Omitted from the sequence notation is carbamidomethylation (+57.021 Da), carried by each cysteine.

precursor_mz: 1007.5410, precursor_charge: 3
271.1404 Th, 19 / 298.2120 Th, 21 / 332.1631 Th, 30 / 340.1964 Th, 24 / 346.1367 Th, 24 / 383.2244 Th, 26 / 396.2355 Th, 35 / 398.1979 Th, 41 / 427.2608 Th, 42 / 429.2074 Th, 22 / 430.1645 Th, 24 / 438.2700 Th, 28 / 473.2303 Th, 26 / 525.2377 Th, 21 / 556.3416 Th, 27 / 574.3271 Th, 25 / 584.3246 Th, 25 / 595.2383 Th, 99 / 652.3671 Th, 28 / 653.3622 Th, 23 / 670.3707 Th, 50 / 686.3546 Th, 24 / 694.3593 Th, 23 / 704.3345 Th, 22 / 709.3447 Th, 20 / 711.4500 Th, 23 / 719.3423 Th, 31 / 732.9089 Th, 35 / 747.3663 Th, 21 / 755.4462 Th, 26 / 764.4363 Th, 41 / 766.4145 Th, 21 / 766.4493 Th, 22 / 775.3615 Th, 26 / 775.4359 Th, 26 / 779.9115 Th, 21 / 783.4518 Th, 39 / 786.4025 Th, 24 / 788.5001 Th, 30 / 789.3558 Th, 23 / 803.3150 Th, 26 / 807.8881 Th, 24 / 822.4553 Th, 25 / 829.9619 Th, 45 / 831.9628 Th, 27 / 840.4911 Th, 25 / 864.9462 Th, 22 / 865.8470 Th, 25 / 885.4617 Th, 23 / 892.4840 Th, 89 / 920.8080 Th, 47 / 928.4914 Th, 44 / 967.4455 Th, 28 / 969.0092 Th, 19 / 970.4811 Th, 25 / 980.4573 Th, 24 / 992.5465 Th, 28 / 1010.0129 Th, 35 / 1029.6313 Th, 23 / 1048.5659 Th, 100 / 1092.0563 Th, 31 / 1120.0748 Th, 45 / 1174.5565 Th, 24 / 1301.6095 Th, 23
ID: AILSAVDLGTDALM(+15.99)AVTGGTVGVAGYVAGAGVK 90%
Modifications: oxidation on M14 | Calculated mass: 3019.5900 Da | Share of listed intensity explained: 25% | Cleavages seen: 9 of 32 | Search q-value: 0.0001 | Residues whose order the peaks leave open: A1-L3, S4-D7, T10-G18, G19-T20, G22-V23, A24-G25, Y26-K33
Peaks accounted for:
- 298.2120: b3
- 332.1631: int ALM(+15.99)
- 438.2700: b5-H2O
- 574.3271: y13(2+)
- 652.3671: b7-H2O
- 653.3622: y15(2+)
- 670.3707: b7
- 764.4363: y8
- 783.4518: b8
- 840.4911: b9
- 892.4840: y10
- 1048.5659: y12

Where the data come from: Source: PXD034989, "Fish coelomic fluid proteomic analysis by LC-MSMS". Proteolytic enzyme: trypsin. For these measurements the instrument was timsTOF Pro.